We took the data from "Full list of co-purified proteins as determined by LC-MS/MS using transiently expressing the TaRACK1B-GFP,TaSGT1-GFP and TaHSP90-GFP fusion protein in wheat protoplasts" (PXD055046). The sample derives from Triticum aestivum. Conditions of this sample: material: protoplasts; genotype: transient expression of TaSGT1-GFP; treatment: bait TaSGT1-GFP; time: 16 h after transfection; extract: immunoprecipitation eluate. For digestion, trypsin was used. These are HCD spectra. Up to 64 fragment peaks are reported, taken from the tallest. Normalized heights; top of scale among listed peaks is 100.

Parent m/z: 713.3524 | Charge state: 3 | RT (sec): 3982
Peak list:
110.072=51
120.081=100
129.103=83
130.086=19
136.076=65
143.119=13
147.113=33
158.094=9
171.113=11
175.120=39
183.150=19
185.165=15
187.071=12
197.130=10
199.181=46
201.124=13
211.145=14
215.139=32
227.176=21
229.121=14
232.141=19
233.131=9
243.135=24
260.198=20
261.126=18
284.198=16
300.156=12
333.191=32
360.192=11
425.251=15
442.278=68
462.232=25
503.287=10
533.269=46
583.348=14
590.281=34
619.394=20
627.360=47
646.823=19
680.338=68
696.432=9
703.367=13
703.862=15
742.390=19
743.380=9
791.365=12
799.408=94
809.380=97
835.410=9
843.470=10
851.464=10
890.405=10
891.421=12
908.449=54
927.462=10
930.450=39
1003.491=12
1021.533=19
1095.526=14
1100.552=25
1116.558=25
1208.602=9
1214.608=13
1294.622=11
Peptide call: ELIGPAM[Oxidation]YFGLMGDGQPIGR
Estimated confidence: 99%
Mods: oxidation on M7
Calculated monoisotopic mass: 2137.0336 Da
Precursor mass error: +0.8 ppm
Intensity explained: 36%
Cleavages seen: 10 of 19
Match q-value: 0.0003
Annotation:
120.081 immonium F
799.408 y8
442.278 y4
136.076 immonium Y
627.360 y6
930.450 y9
175.120 y1
215.139 a2
1100.552 y11
243.135 b2
232.141 y2
742.390 y7
425.251 y4-17
1095.526 b10
1208.602 b11
158.094 y1-17
Probably co-isolated: IIGLGEIM[Oxidation]SGELVEFAEGTR/3 at m/z 713.03, with b2 227.176, b3 284.198, y3 333.191, y4 462.232, y5 533.269, b6 583.348, y6 680.338, b7 696.432, y7 809.380, b8 843.470, y8 908.449, y9 1021.533, b11 1116.558